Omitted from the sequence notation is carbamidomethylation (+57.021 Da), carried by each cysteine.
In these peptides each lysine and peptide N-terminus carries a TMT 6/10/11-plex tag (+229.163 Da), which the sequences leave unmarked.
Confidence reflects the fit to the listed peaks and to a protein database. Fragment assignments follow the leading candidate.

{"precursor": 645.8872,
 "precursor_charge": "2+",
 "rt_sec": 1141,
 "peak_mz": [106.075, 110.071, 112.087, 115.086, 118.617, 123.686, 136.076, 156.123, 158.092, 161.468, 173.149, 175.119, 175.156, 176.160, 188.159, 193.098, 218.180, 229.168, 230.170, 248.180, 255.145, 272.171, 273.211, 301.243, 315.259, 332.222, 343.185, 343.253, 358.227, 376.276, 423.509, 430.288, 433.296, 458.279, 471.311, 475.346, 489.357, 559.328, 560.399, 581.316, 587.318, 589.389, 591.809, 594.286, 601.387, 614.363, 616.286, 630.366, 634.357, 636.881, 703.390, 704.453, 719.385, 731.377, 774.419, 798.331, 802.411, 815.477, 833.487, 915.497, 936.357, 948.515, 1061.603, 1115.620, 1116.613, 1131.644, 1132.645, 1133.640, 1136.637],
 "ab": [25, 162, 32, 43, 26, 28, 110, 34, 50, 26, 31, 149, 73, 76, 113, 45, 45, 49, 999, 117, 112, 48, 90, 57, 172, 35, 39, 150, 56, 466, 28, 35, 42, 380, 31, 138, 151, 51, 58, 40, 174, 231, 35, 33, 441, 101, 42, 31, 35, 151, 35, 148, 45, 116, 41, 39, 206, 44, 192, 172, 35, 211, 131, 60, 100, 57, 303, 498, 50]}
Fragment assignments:
intact tag	230.170
a1	315.259
b1	343.253
y1	376.276
a2	430.288
b2	458.279
y2	489.357
a3	559.328
y3	560.399
b3	587.318
p-H2O²⁺	636.881
y5	704.453
b5	731.377
a6	774.419
b6	802.411
y6-H2O	815.477
y6	833.487
b7	915.497
y7	948.515
Rank 1: LDEGSALK
Confidence: 0.98
Formula: C51[13C]8H101N11[15N]2O18; Share of listed intensity explained: 48%; Bond coverage: 6 of 7; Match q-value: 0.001; Observed mass: 1289.760 Da

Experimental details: The sample was obtained from Gallus gallus. Sample details: strain: specific-pathogen-free chicken; material: bursa of Fabricius; fraction: 8. The protease here was trypsin. Measured on Q Exactive Plus (HCD).